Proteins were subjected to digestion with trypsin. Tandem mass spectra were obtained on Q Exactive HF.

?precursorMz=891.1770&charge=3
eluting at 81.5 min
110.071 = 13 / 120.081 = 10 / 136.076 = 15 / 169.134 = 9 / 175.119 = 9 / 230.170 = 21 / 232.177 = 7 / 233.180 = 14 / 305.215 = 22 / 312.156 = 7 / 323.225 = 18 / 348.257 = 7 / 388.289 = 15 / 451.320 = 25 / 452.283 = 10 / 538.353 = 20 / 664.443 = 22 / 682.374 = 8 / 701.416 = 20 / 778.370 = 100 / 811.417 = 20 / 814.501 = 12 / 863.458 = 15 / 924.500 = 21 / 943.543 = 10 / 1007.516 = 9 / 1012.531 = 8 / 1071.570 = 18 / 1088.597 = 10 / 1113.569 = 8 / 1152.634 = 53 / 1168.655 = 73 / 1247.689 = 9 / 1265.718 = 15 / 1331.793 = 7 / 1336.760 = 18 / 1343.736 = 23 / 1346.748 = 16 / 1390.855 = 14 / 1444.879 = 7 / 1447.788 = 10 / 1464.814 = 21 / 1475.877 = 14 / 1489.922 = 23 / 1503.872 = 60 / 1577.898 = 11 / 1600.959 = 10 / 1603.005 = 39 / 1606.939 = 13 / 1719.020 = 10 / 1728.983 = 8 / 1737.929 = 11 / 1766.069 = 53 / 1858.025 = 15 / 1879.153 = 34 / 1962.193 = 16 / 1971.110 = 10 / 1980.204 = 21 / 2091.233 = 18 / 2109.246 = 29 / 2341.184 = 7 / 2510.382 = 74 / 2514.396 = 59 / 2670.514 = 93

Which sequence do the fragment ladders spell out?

The precursor at m/z 891.1770, charge 3+, has a neutral mass of 2670.509 Da.

y series, C-terminal residue first, counted from water plus a proton (19.018):
y1 451.320: +432.302 = K(+304.21)
y2 538.353: +87.033 = S
y3 701.416: +163.063 = Y
y4 814.501: +113.085 = L/I
y5 943.543: +129.042 = E
y7 1168.655: +225.112 = possibly P + Q
y8 1600.959: +432.304 = K(+304.21)
From the end of the y ladder to the whole peptide (MH+): 1070.56 = a gap, left open

Start at 1.007 (a proton) and follow the b series from the N-terminus:
b1 452.283: +451.276 = F with the terminal +304.21
b3 682.374: +230.091 = possibly E + T, or M + V
b4 811.417: +129.043 = E
b5 924.500: +113.083 = L/I
b6 1071.570: +147.070 = F
b7 1503.872: +432.302 = K(+304.21)
b9 1728.983: +225.111 = possibly P + Q
b10 1858.025: +129.042 = E
b11 1971.110: +113.085 = L/I
What remains between the final b ion and the whole peptide (MH+, less water)? 682.40 = a gap, left open

Result: (+304.21)-F{230.091}ELFK(+304.21){225.111}ELYSK(+304.21), incomplete where a mass is shown. Read L as L or I.

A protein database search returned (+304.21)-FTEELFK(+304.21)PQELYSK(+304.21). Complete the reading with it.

230.091 = TE (calculated 230.090)
225.111 = PQ (calculated 225.111)
The peptide's calculated mass is 2670.509 Da.

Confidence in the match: 99%
Ion assignments: immonium F (120.081), immonium Y (136.076), intact tag (305.215), y1+ (451.320), b1+ (452.283), y2+ (538.353), b3+ (682.374), y3+ (701.416), b4+ (811.417), y4+ (814.501), b5+ (924.500), y5+ (943.543), b6+ (1071.570), y7+ (1168.655), a7+ (1475.877), b7+ (1503.872), y8+ (1600.959), b9+ (1728.983), b10+ (1858.025), b11+ (1971.110)